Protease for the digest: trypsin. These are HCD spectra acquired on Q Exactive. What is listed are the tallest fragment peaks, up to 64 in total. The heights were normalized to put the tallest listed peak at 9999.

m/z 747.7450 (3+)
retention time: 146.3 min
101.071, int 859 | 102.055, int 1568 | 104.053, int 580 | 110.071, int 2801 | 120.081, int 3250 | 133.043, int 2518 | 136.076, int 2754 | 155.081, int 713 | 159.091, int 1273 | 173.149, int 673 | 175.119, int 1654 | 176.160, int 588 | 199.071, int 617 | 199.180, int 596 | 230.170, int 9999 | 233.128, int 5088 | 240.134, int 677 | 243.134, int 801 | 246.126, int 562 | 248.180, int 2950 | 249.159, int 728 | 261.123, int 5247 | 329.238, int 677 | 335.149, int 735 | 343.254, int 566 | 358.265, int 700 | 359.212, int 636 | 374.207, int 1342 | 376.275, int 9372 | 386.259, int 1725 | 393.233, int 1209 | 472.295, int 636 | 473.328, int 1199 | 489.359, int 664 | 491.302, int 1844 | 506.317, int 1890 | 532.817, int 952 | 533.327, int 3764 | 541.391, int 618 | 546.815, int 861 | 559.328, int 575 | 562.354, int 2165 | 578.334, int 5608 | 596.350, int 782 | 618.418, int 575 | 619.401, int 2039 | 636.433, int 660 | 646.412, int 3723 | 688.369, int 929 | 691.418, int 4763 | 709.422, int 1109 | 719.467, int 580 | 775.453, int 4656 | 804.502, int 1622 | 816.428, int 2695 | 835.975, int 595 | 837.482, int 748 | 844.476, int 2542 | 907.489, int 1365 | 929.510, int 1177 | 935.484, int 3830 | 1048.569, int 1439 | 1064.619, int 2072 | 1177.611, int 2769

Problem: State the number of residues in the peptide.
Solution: 15 residues in total.

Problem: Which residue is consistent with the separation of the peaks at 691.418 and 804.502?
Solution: gap=113.084; residue=leucine or isoleucine (L/I); residue mass=113.084

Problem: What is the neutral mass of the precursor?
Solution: M = (m/z − 1.00728) × 3 = 2240.213 Da.

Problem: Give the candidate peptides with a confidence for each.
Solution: {"[TMT6plex]-GVFLEC[Carbamidomethyl]LEPYILSDK[TMT6plex]": "99%"}

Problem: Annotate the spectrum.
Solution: 102.055: immonium E; 120.081: immonium F; 133.043: immonium C(cam); 136.076: immonium Y; 230.170: whole tag; 233.128: int PY-CO; 243.134: int LE; 261.123: int PY; 358.265: a2; 374.207: int PYI; 376.275: y1; 386.259: b2; 491.302: y2; 532.817: y7^2+; 533.327: b3; 578.334: y3; 618.418: a4; 646.412: b4; 691.418: y4; 775.453: b5; 804.502: y5; 907.489: a6; 935.484: b6; 1048.569: b7; 1064.619: y7; 1177.611: b8

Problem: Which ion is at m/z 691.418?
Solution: m/z 691.418 is due to y4, that is, the last 4 residues (LSDK), charge 1+.